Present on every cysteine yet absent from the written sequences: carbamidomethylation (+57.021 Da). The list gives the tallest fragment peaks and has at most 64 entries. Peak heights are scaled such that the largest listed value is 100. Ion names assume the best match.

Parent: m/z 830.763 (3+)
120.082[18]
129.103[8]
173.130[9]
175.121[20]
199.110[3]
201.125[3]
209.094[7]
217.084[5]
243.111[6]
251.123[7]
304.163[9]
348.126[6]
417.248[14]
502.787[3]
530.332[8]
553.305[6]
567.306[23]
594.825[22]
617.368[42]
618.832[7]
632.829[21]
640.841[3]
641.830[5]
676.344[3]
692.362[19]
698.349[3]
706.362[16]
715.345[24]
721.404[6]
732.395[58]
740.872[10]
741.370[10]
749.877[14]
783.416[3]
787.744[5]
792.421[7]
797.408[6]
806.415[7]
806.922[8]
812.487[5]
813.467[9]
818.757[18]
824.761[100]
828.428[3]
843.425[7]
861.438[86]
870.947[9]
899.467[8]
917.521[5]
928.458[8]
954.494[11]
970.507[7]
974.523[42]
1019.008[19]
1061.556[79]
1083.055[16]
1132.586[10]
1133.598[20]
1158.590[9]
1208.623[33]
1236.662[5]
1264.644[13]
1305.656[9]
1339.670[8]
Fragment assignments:
175.121: y1 +R
304.163: y2 +E
417.248: y3 +I
530.332: y4 +I
617.368: y5 +S
732.395: y6 +D
861.438: y7 +E
974.523: y8 +L
1061.556: y9 +S
1208.623: y10 +F
1339.670: y11 +M
954.494: y16^2
1019.008: y17^2 +E
1083.055: y18^2 +K
1132.586: y19^2 +V
787.744: y20^3 +P
641.830: b11^2
1158.590: b20^2
843.425: y7-H2O
209.094: b2-H2O
721.404: b6-H2O
917.521: b8-H2O
502.787: b9-H2O^2
1133.598: b10-H2O
567.306: b10-H2O^2
1264.644: b11-H2O
632.829: b11-H2O^2
706.362: b12-H2O^2
749.877: b13-H2O^2
806.415: b14-H2O^2
870.947: b15-H2O^2
928.458: b16-H2O^2
199.110: a2
824.761: p-H2O^3
173.130: SL-CO internal
201.125: SL internal
217.084: SE internal
348.126: SEM internal
120.082: immonium F
806.922: b14-H2O^2 iso1
Top hit: EPVKERPVSEMFSLEDSIIER (0.99)
PTMs: none; Formula: C108H176N28O37S; Theoretical neutral mass: 2489.2472 Da; Explained intensity: 79%; Backbone bonds with an ion: 16 of 20; From protein: Tyrosine-protein phosphatase non-receptor type 14 (PTPN14, Q15678); Location: 823-843; Order not fixed by the main ion series: R6-E10

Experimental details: Derived from Homo sapiens. Proteins were digested with trypsin. How were the ions fragmented? By HCD.